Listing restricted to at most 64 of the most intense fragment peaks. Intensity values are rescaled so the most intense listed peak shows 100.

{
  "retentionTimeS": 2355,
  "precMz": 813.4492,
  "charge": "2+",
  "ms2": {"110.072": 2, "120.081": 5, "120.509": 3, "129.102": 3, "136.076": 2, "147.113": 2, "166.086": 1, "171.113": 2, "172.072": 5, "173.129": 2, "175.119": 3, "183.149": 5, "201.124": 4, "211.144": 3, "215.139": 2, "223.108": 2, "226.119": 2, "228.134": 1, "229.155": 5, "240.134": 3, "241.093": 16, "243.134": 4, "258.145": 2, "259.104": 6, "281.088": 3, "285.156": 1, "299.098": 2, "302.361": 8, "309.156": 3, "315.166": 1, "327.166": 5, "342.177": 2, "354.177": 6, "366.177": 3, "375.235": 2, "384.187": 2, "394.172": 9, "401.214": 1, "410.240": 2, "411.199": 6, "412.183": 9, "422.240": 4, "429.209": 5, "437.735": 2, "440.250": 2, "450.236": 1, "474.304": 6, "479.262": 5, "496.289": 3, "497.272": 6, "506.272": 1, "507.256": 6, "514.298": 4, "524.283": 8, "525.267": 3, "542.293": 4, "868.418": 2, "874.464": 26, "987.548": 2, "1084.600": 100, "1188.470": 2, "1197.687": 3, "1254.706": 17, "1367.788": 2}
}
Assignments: {"175.119": "y_1", "375.235": "y_3", "474.304": "y_4", "874.464": "y_8", "437.735": "y_8 2+", "987.548": "y_9", "1084.600": "y_10", "1197.687": "y_11", "1254.706": "y_12", "1367.788": "y_13", "172.072": "b_2", "259.104": "b_3", "429.209": "b_5", "542.293": "b_6", "241.093": "b_3-H2O", "354.177": "b_4-H2O", "411.199": "b_5-H2O", "412.183": "b_5-NH3", "524.283": "b_6-H2O", "525.267": "b_6-NH3", "401.214": "a_5", "514.298": "a_6", "171.113": "internal IG", "173.129": "internal SI-CO", "183.149": "internal LP-CO", "201.124": "internal SI", "211.144": "internal LP", "240.134": "internal GSI-H2O", "258.145": "internal GSI", "315.166": "internal GSIG"}
Ranking:
- NGSIGLPLPSTDVSIR, probability 99%
Formula: C70H120N20O24
Share of listed intensity explained: 71%
Bond coverage: 10 of 15
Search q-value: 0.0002
Observed mass: 1624.884 Da
Residues whose order the peaks leave open: N1-G2, P9-D12, S14-I15

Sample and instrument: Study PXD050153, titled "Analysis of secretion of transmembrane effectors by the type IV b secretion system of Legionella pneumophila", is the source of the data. Origin (species): Legionella pneumophila. The protein sample was treated with trypsin for digestion. Mass spectrometer Q Exactive, fragmentation HCD.